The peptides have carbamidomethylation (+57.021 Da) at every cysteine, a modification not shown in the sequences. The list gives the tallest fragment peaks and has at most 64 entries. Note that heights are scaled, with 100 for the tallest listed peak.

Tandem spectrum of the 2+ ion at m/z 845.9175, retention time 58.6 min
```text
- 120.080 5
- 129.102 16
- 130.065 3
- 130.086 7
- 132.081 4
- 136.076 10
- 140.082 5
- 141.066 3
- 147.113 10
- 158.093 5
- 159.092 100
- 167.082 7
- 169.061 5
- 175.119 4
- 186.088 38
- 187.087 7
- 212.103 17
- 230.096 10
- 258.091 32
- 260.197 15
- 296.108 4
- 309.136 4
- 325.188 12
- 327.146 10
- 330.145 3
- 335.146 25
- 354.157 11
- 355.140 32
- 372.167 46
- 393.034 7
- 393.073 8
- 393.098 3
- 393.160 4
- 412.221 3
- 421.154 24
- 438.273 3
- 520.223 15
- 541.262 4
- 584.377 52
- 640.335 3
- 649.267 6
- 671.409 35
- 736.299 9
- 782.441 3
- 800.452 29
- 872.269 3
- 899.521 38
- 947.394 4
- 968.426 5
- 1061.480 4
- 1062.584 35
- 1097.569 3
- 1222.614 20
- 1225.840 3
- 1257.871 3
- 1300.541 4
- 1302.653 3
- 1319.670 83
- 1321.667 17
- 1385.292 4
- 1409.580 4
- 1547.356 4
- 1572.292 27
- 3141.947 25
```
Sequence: QGWPCYVESPNILK - almost certain
Mods: only the fixed ones | Formula: C77H115N19O22S | Monoisotopic mass: 1689.8185 Da | Precursor error: +1.2 ppm | Intensity explained: 77% | Bond coverage: 10 of 13 | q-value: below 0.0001 | Source protein: NADH dehydrogenase [ubiquinone] iron-sulfur protein 4, mitochondrial (A0A3Q0KCV2) | Residues: 132-145 | Taxon: Schistosoma mansoni
Peak identities: y1 (147.113); y2 (260.197); y5 (584.377); y6 (671.409); y7 (800.452); y8 (899.521); y9 (1062.584); y10 (1222.614); y11 (1319.670); b2 (186.088); b3 (372.167); y1-H2O (129.102); y1-NH3 (130.086); y7-H2O (782.441); b2-NH3 (169.061); b3-H2O (354.157); b3-NH3 (355.140); b11-H2O (1300.541); a2 (158.093); int. PN (212.103); int. PC-CO (230.096); int. PC (258.091); int. PNI (325.188); int. SPNI (412.221); int. PCY (421.154); int. PNIL (438.273); int. PCYV (520.223); int. PCYVE (649.267); int. PCYVES (736.299); imm Y (136.076); imm W (159.092)

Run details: The sample originates from Schistosoma mansoni. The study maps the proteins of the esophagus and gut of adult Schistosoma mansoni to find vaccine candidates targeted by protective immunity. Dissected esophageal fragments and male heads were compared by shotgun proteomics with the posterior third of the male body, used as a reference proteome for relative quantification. Experimental condition: material: esophageal fragment; time: adult, 45 days after mouse infection. Proteolysis was carried out with trypsin.